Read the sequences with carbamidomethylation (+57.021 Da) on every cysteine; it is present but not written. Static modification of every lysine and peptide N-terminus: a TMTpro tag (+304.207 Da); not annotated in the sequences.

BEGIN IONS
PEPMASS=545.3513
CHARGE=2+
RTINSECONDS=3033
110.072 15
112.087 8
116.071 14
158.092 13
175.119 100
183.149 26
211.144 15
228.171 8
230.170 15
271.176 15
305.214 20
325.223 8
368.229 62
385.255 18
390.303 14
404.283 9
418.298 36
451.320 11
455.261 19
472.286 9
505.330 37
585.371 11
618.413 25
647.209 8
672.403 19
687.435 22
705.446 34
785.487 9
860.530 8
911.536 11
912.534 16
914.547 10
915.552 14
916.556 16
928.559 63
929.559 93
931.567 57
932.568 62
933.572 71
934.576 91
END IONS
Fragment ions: y1 at 175.119, y3 at 385.255, y4 at 472.286, y5 at 585.371, y6 at 672.403, b1 at 418.298, b2 at 505.330, b3 at 618.413, b4 at 705.446, y1-NH3 at 158.092, y2-NH3 at 271.176, y3-NH3 at 368.229, y4-NH3 at 455.261, b4-H2O at 687.435, a1 at 390.303, immonium R-NH3 at 112.087, intact tag at 305.214
Peptide: LSLSPLR (0.99)
PTMs: only the fixed ones
Molecular formula: C43[13C]7H89N11[15N]2O13
Monoisotopic mass: 1088.6878 Da
Precursor error: +0.2 ppm
Intensity explained: 42%
Bond coverage: 5 of 6
Protein: Microtubule-associated protein 1S (MAP1S, Q66K74)
Position in protein: 654-660
Observed mass: 1088.688 Da

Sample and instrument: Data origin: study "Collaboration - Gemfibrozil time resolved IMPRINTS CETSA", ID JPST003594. The specimen is from Homo sapiens. Time-resolved IMPRINTS-CETSA (thermal shift proteomics) study of PC3 prostate cancer cells treated with 1 mM gemfibrozil, to find proteins whose thermal stability changes over time after treatment. DMSO control and four treatment times (30 min, 2 h, 6 h, 12 h) in three biological replicates were TMT16-multiplexed per heating temperature and fractionated before LC-MS. The digesting enzyme was trypsin. Instrument and fragmentation method: Q Exactive, HCD.